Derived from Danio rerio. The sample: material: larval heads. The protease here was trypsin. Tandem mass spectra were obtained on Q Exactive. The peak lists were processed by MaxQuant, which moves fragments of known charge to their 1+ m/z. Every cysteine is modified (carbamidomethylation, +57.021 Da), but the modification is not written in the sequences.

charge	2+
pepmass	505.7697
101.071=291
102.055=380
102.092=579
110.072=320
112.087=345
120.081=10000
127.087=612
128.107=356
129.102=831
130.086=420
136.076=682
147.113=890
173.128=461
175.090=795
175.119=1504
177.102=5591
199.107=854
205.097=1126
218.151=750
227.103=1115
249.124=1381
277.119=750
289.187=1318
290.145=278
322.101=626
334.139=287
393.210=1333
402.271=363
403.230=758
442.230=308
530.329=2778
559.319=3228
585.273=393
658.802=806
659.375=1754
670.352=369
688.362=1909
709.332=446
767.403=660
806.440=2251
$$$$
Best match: GFFEGAIAAK 99%
Modifications: none | Molecular formula: C48H71N11O13 | Calculated monoisotopic mass: 1009.5233 Da | Error: +1.5 ppm | Intensity explained: 62% | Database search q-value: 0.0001 | Protein: Coatomer subunit alpha (copa, Q6DRK5) | Stretches of unproven order: G1-F2, G5-A6
Peak assignments:
102.06  E immonium
120.08  F immonium
129.10  y1-H2O
130.09  y1-NH3
147.11  y1
177.10  a2
205.10  b2
218.15  y2
249.12  internal-FE-CO
277.12  internal-FE
289.19  y3
334.14  internal-FEG
402.27  y4
530.33  y6
659.38  y7
806.44  y8